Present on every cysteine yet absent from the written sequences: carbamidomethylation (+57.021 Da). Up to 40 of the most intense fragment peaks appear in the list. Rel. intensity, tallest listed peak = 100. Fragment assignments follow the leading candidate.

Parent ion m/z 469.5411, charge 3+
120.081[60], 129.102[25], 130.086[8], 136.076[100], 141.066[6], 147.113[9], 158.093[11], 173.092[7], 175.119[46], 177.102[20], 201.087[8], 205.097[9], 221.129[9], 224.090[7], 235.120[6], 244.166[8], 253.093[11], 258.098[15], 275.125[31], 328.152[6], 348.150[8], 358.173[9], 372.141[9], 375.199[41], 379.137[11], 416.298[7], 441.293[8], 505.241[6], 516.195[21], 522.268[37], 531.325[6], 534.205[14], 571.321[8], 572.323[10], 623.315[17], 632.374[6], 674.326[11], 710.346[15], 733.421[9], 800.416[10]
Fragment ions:
120.081,F immonium
136.076,Y immonium
158.093,y1-NH3
173.092,GE(me)-CO internal
175.119,y1
177.102,FG-CO internal
201.087,GE(me) internal
205.097,FG internal
224.090,b4++
253.093,HD internal
275.125,b2
358.173,y3-NH3
372.141,b3-H2O
375.199,y3
505.241,y4-NH3
516.195,b5-H2O
522.268,y4
534.205,b5
623.315,y5
710.346,y6
Candidate sequences:
#1 HHDGSYSTFGE(me)R: fairly high, 90%
Modifications: methylation on E11
Formula: C60H83N19O21
Calculated mass: 1405.6011 Da
Precursor error: +0.3 ppm
Explained intensity: 72%
Cleavages seen: 8 of 11
Neutral mass: 1405.601 Da

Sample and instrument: Digestion of the proteins employed trypsin. Tandem mass spectra were obtained on Q Exactive by means of HCD fragmentation.